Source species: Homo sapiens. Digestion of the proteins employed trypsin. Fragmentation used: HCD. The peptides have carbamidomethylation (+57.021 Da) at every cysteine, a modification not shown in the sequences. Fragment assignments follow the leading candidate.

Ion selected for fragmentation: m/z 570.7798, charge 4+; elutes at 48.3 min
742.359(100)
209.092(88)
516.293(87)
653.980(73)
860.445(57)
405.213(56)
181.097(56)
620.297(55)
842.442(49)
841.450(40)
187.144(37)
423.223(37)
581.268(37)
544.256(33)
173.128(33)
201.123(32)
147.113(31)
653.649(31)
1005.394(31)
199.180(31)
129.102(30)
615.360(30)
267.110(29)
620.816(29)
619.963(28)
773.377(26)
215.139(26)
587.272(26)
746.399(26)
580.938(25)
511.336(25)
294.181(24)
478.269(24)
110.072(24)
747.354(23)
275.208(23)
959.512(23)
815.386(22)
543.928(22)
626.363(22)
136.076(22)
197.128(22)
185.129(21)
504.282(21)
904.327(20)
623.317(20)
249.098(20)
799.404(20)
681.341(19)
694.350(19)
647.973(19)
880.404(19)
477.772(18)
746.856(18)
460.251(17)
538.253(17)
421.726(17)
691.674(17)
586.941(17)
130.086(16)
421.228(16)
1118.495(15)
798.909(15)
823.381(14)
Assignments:
209.092	b2
653.980	y16+++ isotope
405.213	b4-H2O
181.097	a2
620.297	y15+++ isotope
841.450	y7
423.223	b4
147.113	y1
653.649	y16+++
129.102	y1-H2O
619.963	y15+++
587.272	y14+++ isotope
511.336	y4
294.181	a3
110.072	imm H
747.354	y12++ isotope
275.208	y2
815.386	y13++
543.928	y13+++
626.363	y5
136.076	imm Y
504.282	b5-H2O
681.341	y11++
477.772	y8++
746.856	y12++
421.726	y7++ isotope
586.941	y14+++
130.086	y1-NH3
421.228	y7++
Sequences that fit:
1) [Gln->pyro-Glu]-QPLTVEHMYEDISQDHVKK | very high
Modified residues: cyclisation to pyroglutamate on the N-terminus | Formula: C100H154N26O33S | Error: +0.4 ppm | Share of listed intensity explained: 46% | From protein: Ubiquitin-like-conjugating enzyme ATG3 (ATG3, Q9NT62) | Protein's organism: Homo sapiens | Neutral mass: 2279.090 Da